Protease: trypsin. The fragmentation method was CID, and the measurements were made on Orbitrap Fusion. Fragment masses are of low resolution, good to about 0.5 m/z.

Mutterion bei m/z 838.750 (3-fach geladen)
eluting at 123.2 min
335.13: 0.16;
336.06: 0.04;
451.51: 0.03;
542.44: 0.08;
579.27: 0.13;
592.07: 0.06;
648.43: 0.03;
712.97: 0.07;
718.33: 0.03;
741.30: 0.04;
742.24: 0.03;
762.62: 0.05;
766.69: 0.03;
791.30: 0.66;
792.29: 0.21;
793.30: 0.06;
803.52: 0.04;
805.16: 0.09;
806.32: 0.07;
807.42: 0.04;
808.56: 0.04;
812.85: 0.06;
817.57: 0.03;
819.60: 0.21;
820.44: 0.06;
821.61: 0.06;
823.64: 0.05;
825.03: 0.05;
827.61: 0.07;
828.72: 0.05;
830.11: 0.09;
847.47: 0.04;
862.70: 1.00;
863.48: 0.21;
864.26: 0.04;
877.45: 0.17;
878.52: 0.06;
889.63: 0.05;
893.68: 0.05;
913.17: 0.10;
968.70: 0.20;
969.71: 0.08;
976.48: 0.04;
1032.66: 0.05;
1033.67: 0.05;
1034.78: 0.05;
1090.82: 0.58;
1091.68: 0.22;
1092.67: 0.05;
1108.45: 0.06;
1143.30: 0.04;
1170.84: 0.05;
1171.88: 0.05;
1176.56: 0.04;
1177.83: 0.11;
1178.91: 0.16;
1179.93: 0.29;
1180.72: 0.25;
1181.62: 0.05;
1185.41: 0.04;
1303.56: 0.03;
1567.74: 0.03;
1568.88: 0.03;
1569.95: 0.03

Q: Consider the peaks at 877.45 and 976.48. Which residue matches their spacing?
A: The two peaks differ by 99.03; this matches valine (V), residue mass 99.07.

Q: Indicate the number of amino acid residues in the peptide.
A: The peptide has 16 residues.

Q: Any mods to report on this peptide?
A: Yes, the peptide is modified: a TMTpro tag on the N-terminus, a TMTpro tag on K9 and carbamidomethylation on C15.

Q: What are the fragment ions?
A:
335.13 → y2 +C(cam)R
579.27 → y4 +ED
791.30 → y6 +PD
819.60 → y11 2+
762.62 → b4
877.45 → b5 +D
976.48 → b6 +V
1176.56 → b8 +AE
805.16 → b9 2+ +K(tmtpro)
862.70 → b10 2+ +D
968.70 → b12 2+ +PD
1090.82 → b14 2+ +ED
1170.84 → b15 2+ +C(cam)
792.29 → y6 13C
878.52 → b5 13C

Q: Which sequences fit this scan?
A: (tmtpro)-SWLADVAEK(tmtpro)DPDEDC(cam)R
Match confidence: 99%
Other contenders: n/a

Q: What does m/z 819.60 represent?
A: What appears at m/z 819.60 is y11 2+, namely the last 11 residues (VAEKDPDEDCR), charge 2+.

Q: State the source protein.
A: Telomere length regulation protein TEL2 homolog (TELO2, Q9Y4R8), residues 799 to 814.

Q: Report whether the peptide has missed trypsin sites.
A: The count is 1, after K9.

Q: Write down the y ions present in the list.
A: y2, y4, y6 and y11.